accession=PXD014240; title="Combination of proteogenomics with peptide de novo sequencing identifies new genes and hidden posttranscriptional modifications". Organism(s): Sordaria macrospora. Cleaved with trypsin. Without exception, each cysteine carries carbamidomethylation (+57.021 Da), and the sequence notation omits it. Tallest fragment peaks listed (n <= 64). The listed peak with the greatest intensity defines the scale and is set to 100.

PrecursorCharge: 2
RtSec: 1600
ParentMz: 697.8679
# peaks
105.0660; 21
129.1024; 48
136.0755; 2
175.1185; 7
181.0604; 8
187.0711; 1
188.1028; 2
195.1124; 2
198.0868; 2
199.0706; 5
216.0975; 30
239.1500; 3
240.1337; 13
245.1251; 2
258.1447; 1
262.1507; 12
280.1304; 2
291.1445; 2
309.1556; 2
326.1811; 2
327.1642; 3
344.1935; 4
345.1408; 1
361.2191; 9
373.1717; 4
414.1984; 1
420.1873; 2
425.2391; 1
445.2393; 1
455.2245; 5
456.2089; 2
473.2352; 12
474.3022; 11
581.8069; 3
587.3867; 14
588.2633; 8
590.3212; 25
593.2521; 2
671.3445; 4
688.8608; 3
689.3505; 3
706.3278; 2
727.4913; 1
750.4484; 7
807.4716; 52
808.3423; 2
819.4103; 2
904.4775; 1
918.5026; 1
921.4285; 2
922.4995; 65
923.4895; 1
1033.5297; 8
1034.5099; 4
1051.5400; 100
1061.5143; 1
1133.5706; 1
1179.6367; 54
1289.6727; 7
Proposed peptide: SQKEDGYLLVSR (firm, 99%)
Modified residues: none
Monoisotopic mass: 1393.7201 Da
Matched intensity: 82%
Bond coverage: 10 of 11
Source protein: Pyrroloquinoline quinone-dependent pyranose dehydrogenase beta-propeller domain-containing protein (SMACR_09305, A0A8S8ZWW0)
Observed mass: 1393.721 Da
Stretches of unproven order: S1-Q2
Labelled peaks:
| m/z | ion |
|---|---|
| 136.08 | imm(Y) |
| 175.12 | y1+ |
| 188.10 | a2+ |
| 198.09 | b2-H2O+ |
| 199.07 | b2-NH3+ |
| 216.10 | b2+ |
| 240.13 | internal KE-H2O |
| 245.13 | y2-NH3+ |
| 258.14 | internal KE |
| 262.15 | y2+ |
| 326.18 | b3-H2O+ |
| 327.16 | b3-NH3+ |
| 344.19 | b3+ |
| 361.22 | y3+ |
| 373.17 | internal KED |
| 445.24 | a4+ |
| 455.22 | b4-H2O+ |
| 456.21 | b4-NH3+ |
| 473.24 | b4+ |
| 474.30 | y4+ |
| 581.81 | y10-NH3++ |
| 587.39 | y5+ |
| 588.26 | b5+ |
| 590.32 | y10++ |
| 688.86 | precursor-H2O++ |
| 689.35 | precursor-NH3++ |
| 750.45 | y6+ |
| 807.47 | y7+ |
| 808.34 | b7+ |
| 921.43 | b8+ |
| 922.50 | y8+ |
| 1033.53 | y9-H2O+ |
| 1034.51 | b9+ |
| 1051.54 | y9+ |
| 1179.64 | y10+ |
| 1289.67 | y11-H2O+ |